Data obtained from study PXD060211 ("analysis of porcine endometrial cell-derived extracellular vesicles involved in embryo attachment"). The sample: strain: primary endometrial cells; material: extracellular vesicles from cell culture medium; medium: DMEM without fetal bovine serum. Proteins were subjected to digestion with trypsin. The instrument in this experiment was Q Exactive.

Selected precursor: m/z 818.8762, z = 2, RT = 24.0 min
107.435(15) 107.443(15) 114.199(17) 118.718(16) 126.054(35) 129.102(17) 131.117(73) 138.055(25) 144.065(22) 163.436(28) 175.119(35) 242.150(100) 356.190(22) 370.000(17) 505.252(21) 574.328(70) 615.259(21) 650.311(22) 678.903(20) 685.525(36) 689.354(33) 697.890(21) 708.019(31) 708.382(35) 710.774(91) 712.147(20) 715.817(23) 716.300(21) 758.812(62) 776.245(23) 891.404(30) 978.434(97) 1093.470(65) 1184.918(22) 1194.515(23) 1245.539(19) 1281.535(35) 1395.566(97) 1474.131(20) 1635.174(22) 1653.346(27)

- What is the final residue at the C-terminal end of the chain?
  R = arginine.

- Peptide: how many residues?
  Length: 15 residues.

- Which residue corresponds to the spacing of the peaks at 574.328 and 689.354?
  It works out to 115.026, which fits aspartate (D) (residue mass 115.027).

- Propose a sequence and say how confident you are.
  1) IQNSTDSSDDASLQR 0.99

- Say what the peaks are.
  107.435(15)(unknown) 107.443(15)(unknown) 114.199(17)(unknown) 118.718(16)(unknown) 126.054(35)(unknown) 129.102(17)(unknown) 131.117(73)(unknown) 138.055(25)(unknown) 144.065(22)(unknown) 163.436(28)(unknown) 175.119(35)(y1) 242.150(100)(b2) 356.190(22)(b3) 370.000(17)(unknown) 505.252(21)(unknown) 574.328(70)(y5) 615.259(21)(unknown) 650.311(22)(unknown) 678.903(20)(unknown) 685.525(36)(unknown) 689.354(33)(y6) 697.890(21)(unknown) 708.019(31)(unknown) 708.382(35)(unknown) 710.774(91)(unknown) 712.147(20)(unknown) 715.817(23)(unknown) 716.300(21)(unknown) 758.812(62)(unknown) 776.245(23)(unknown) 891.404(30)(y8) 978.434(97)(y9) 1093.470(65)(y10) 1184.918(22)(unknown) 1194.515(23)(y11) 1245.539(19)(unknown) 1281.535(35)(y12) 1395.566(97)(unknown) 1474.131(20)(unknown) 1635.174(22)(unknown) 1653.346(27)(unknown)

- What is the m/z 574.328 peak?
  The peak at m/z 574.328 is assigned to y5, which represents the last 5 residues (ASLQR), charge 1+.

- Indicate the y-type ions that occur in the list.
  y1, y5, y6, y8, y9, y10, y11 and y12.

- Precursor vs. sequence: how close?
  The computed m/z is 818.8741; the error is therefore +2.6 ppm.